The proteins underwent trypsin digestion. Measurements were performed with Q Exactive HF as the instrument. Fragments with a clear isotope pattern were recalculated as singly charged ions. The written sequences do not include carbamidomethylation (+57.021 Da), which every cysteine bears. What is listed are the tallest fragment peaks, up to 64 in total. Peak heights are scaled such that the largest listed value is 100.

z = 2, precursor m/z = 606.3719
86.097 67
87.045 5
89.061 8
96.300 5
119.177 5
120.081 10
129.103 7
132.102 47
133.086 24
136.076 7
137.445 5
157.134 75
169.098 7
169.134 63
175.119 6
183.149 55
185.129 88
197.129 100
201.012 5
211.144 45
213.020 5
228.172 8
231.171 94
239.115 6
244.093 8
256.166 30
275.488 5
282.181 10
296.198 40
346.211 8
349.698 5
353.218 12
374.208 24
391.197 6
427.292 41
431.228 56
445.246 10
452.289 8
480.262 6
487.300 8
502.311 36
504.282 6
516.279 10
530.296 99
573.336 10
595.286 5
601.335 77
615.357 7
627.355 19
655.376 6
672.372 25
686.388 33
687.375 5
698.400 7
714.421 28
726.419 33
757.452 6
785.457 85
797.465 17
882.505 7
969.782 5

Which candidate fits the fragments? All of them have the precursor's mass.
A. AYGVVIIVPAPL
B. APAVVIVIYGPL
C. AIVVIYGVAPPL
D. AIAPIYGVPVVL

D - AIAPIYGVPVVL. Ion matches (b and y): 2 for A, 2 for B, 2 for C and 9 for D.

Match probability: 0.99
Fragment annotation: {"y1": 132.102, "y2": 231.171, "y4": 427.292, "b2": 185.129, "b3": 256.166, "b4": 353.218, "b7": 686.388, "b8": 785.457, "b9": 882.505, "a2": 157.134, "a3": 228.172, "int(IAP)": 282.181, "int(VPV)": 296.198, "int(PIY)": 374.208, "int(PIYG)": 431.228, "int(APIY)": 445.246, "int(PIYGV)": 530.296, "int(PIYGVP)": 627.355, "L/I immonium": 86.097, "Y immonium": 136.076}